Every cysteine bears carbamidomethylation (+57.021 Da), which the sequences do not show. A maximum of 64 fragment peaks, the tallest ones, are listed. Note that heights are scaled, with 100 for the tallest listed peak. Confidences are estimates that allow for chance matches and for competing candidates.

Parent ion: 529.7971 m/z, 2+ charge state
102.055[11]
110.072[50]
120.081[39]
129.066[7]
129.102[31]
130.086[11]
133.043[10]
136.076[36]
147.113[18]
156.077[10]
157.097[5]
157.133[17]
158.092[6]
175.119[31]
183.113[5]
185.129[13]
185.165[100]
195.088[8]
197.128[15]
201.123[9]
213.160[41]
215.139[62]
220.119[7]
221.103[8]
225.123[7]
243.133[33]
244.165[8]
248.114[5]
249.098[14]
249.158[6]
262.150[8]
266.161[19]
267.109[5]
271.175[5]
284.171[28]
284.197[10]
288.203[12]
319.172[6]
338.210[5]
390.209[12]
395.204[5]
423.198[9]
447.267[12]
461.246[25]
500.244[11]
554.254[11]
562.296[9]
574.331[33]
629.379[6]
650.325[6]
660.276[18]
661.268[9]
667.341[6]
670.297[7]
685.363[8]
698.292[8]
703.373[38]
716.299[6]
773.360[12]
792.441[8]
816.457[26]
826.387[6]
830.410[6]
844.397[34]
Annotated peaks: y(1) 175.119; y(3) 390.209; y(4) 461.246; y(5) 574.331; y(6) 703.373; y(7) 816.457; b(2) 243.133; y(1)-NH3 158.092; y(6)-H2O 685.363; b(2)-H2O 225.123; b(3)-H2O 338.210; a(1) 102.055; a(2) 215.139
Peptide candidates:
* EIIELASQR, probability 99%
Molecular formula: C45H79N13O16 | Calculated monoisotopic mass: 1057.5768 Da | Explained intensity: 28% | Taxon: Neurospora crassa | Neutral mass: 1057.580 Da

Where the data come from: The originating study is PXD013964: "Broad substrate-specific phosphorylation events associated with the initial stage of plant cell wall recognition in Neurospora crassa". Organism of origin: Neurospora crassa. Experimental condition: strain: FGSC 2489; genotype: wild type; medium: Vogel's salts, pre-grown on 2% sucrose; treatment: glucomannodextrins; dose: 2 mM; time: 2 minute. Digestion protease: trypsin. The instrument used was Q Exactive.